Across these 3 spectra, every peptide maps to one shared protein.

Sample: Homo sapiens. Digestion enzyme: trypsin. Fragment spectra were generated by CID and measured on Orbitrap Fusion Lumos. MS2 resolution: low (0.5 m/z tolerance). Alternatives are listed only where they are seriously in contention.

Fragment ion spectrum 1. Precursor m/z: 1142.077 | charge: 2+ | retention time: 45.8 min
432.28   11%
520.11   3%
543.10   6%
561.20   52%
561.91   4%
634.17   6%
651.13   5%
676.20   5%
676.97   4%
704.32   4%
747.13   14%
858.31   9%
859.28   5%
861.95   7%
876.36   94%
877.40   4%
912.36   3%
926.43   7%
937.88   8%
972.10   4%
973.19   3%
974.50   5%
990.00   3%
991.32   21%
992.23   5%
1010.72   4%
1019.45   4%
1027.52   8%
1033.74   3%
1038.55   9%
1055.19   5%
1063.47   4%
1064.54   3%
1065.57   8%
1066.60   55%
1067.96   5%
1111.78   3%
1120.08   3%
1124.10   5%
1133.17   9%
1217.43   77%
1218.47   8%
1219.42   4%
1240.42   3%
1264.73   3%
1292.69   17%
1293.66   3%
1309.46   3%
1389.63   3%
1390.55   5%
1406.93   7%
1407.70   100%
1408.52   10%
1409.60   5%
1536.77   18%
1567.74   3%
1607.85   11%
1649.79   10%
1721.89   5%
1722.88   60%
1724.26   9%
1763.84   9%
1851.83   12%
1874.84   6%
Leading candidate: [TMTpro]-SQNK[TMTpro]PEDEADEWAR
Match probability: 0.99
Fragment ions:
* 432.28 = y3
* 561.20 = y4
* 676.20 = y5
* 747.13 = y6
* 876.36 = y7
* 991.32 = y8
* 1217.43 = y10
* 1649.79 = y11
* 1763.84 = y12
* 520.11 = b2
* 634.17 = b3
* 1066.60 = b4
* 1292.69 = b6
* 1407.70 = b7
* 1536.77 = b8
* 1607.85 = b9
* 1722.88 = b10
* 1851.83 = b11
* 926.43 = b11²⁺
* 858.31 = y7-H2O
* 1874.84 = y13-NH3
* 1389.63 = b7-H2O
* 1038.55 = a4
* 1264.73 = a6
* 1133.17 = precursor-H2O²⁺
* 877.40 = y7+i
* 992.23 = y8+i
* 1218.47 = y10+i
* 1293.66 = b6+i
* 1408.52 = b7+i

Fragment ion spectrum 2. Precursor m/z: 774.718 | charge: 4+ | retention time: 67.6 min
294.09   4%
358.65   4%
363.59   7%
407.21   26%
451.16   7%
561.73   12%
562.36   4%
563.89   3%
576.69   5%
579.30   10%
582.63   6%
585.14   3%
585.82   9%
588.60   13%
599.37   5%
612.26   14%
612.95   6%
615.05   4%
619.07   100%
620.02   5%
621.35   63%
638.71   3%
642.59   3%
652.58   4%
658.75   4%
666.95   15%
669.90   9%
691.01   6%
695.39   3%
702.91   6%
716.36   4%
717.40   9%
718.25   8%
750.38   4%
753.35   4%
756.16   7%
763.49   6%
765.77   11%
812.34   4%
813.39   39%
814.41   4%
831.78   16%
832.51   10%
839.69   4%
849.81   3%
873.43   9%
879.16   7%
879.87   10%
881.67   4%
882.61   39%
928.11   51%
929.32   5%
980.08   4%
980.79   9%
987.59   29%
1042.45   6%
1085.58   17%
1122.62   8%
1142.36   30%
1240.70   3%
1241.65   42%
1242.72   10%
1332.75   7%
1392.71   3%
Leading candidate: [TMTpro]-RPIPISTTAPPVQTPLPVIPHQK[TMTpro]
Match probability: 0.99
Fragment ions:
* 451.16 = y1
* 579.30 = y2
* 716.36 = y3
* 358.65 = y3²⁺
* 813.39 = y4
* 407.21 = y4²⁺
* 1122.62 = y7
* 561.73 = y7²⁺
* 1332.75 = y9
* 666.95 = y9²⁺
* 717.40 = y10²⁺
* 879.87 = y13²⁺
* 928.11 = y14²⁺
* 619.07 = y14³⁺
* 881.67 = b5
* 585.82 = b8²⁺
* 1241.65 = b9
* 621.35 = b9²⁺
* 669.90 = b10²⁺
* 831.78 = b13²⁺
* 882.61 = b14²⁺
* 987.59 = b16²⁺
* 1085.58 = b18²⁺
* 1142.36 = b19²⁺
* 750.38 = b4-H2O
* 873.43 = b14-H2O²⁺ or y22-H2O³⁺
* 814.41 = y4+i
* 1242.72 = b9+i

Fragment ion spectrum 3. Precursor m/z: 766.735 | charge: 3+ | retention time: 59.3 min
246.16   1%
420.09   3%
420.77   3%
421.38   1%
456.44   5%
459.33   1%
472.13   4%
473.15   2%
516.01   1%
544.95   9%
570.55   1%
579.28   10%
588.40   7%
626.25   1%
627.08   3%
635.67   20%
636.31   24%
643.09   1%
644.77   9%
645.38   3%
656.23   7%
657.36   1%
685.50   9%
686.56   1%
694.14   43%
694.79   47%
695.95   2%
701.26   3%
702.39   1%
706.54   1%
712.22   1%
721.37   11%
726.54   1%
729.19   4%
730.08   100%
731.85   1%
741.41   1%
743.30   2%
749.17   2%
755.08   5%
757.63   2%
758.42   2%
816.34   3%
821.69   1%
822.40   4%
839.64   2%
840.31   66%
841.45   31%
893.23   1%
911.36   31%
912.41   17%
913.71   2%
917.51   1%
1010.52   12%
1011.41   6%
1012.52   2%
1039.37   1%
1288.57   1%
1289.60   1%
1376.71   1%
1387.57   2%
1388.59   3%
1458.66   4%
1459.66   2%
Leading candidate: [TMTpro]-DPALDTNGSLVAPSPSPEAR
Match probability: 0.99
Fragment ions:
* 472.13 = y4
* 656.23 = y6
* 840.31 = y8
* 420.77 = y8²⁺
* 911.36 = y9
* 1010.52 = y10
* 420.09 = b1
* 701.26 = b4
* 816.34 = b5
* 544.95 = b8²⁺
* 1288.57 = b10
* 644.77 = b10²⁺
* 1387.57 = b11
* 694.79 = b11²⁺
* 1458.66 = b12
* 730.08 = b12²⁺
* 579.28 = b9-H2O²⁺
* 635.67 = b10-H2O²⁺
* 685.50 = b11-H2O²⁺
* 721.37 = b12-H2O²⁺ or b12-NH3²⁺
* 473.15 = y4+i
* 657.36 = y6+i
* 702.39 = b4+i
* 841.45 = y8+i
* 912.41 = y9+i
* 1011.41 = y10+i
* 1289.60 = b10+i
* 1459.66 = b12+i

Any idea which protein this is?
LIM domain-binding protein 3 (LDB3, O75112).

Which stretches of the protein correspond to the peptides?
RPIPISTTAPPVQTPLPVIPHQK (85-107), DPALDTNGSLVAPSPSPEAR (108-127), SQNKPEDEADEWAR (252-265).

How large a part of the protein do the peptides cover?
They account for 57 of the protein's 727 residues (8%).